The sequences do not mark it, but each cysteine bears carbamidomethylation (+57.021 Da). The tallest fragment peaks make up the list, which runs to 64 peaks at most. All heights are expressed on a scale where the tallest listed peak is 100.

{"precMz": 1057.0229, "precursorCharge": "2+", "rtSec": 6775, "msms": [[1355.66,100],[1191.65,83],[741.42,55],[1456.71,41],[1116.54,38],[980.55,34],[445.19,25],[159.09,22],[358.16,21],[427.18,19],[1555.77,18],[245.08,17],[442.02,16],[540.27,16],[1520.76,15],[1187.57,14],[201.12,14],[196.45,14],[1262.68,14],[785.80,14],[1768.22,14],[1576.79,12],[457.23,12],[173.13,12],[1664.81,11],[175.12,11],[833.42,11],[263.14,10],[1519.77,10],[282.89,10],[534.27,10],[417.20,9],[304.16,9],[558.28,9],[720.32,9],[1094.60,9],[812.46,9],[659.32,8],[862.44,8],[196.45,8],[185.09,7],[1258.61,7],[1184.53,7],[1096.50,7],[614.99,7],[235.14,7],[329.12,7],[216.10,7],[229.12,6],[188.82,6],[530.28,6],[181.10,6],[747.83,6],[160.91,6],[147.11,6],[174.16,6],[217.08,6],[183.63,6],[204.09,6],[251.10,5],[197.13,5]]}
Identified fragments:
* 147.11 = y1
* 534.27 = y5
* 720.32 = y7
* 833.42 = y8
* 1116.54 = y11
* 1187.57 = y12
* 1258.61 = y13
* 1355.66 = y14
* 1456.71 = y15
* 1555.77 = y16
* 201.12 = b2
* 445.19 = b4
* 558.28 = b5
* 427.18 = b4-H2O
* 540.27 = b5-H2O
* 173.13 = a2
* 417.20 = a4
* 530.28 = a5
* 358.16 = IDE internal
* 457.23 = DELV internal
What it could be:
1. SIDELVTPAAPADLGEAGQMK (0.99)
Mods: none
Molecular formula: C90H149N23O33S
Theoretical neutral mass: 2112.0409 Da
Precursor mass error: -4.6 ppm
Cleavages seen: 12 of 20
From protein: Wings apart-like protein homolog (WAPL, A0A671YXU3)
Residues: 295-315
Taxon: Sparus aurata
Residues the ladder does not order: S1-I2, D3-E4, P11-D13, G15-E16, A17-M20

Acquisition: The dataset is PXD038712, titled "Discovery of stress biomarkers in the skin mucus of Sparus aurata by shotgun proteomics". Sample source (organism): Sparus aurata. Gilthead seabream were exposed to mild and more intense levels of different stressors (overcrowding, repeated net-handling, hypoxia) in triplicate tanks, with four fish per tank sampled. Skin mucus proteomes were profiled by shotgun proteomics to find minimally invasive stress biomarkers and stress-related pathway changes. Sample conditions: material: skin mucus; treatment: repeated net-handling. Peptides were produced with trypsin as the protease. MS/MS acquired on Q Exactive.